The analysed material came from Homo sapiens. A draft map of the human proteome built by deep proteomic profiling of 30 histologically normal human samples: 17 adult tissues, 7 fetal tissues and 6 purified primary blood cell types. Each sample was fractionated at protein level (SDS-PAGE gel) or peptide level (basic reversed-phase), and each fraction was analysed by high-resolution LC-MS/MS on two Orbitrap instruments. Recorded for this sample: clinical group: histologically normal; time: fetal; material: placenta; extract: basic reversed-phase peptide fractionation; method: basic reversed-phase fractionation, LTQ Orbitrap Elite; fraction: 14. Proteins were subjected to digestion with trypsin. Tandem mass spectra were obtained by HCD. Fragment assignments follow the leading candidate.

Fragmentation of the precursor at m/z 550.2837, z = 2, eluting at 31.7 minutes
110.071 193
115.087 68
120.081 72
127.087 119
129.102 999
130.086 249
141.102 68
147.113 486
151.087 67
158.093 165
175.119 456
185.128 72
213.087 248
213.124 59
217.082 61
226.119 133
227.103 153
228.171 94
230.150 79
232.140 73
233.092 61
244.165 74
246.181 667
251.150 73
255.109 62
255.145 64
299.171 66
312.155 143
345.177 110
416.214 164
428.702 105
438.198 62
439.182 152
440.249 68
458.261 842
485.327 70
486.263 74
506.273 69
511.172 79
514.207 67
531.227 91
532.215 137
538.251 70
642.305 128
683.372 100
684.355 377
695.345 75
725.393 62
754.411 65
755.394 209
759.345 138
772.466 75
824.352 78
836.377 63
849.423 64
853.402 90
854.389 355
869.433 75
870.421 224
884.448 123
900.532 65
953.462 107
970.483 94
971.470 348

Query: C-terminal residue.
That is lysine (K).

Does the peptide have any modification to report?
Yes. Reportable: deamidation on Q6.

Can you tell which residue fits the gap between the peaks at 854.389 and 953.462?
A gap of 99.073 fits valine (V), residue mass 99.068.

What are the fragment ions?
mz,ion
147.11,y1
246.18,y2
458.26,y4
684.36,y6
755.39,y7
870.42,y8
971.47,y9
230.15,b2
345.18,b3
416.21,b4
642.31,b6
854.39,b8
953.46,b9
129.10,y1-H2O
130.09,y1-NH3
228.17,y2-H2O
440.25,y4-H2O
853.40,y8-NH3
213.12,b2-NH3
836.38,b8-H2O
213.09,internal PD
217.08,internal TD
227.10,internal PQ[+0.9840]
312.16,internal PDV
439.18,internal PQ[+0.9840]PD
538.25,internal PQ[+0.9840]PDV

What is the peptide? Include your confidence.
{"KTDAPQ[+0.9840]PDVK": "near certain, 99%"}

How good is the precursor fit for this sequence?
With a calculated m/z of 550.2851, the error comes to -2.6 ppm.

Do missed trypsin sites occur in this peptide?
Yes, 1: after K1.

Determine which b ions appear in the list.
b2, b3, b4, b6, b8 and b9.

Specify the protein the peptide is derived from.
Calnexin (CANX, P27824), residues 516 to 525.